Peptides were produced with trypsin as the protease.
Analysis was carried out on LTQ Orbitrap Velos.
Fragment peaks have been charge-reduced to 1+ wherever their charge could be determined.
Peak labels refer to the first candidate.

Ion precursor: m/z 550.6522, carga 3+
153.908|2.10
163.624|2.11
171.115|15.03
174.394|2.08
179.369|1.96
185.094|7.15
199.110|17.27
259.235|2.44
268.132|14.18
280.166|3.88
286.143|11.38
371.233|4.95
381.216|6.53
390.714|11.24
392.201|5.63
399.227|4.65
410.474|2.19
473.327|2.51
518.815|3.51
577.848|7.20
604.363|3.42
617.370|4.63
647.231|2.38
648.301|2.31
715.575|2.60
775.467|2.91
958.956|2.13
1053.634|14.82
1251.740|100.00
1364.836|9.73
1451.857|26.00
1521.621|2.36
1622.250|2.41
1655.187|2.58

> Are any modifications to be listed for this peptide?
Yes. Mods: a TMT 6/10/11-plex tag on K13.

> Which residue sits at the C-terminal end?
K, lysine.

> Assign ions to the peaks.
- a2, 171.115
- int(PS), 185.094
- b2, 199.110
- b3-H2O, 268.132
- b3, 286.143
- y4-NH3 2+, 371.233
- b4-H2O, 381.216
- b4, 399.227
- y2, 473.327
- y7-NH3 2+, 518.815
- y8 2+, 577.848
- y9-H2O 2+, 617.370
- y7, 1053.634
- y9, 1251.740
- y10, 1364.836
- y11, 1451.857

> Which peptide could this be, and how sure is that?
TPSLPTPPTREPK[TMT6plex]
ID confidence: almost certain, 99%

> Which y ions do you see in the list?
y2, y7, y8, y9, y10 and y11.

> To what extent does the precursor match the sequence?
The error is -0.2 ppm, given a calculated m/z of 550.6523.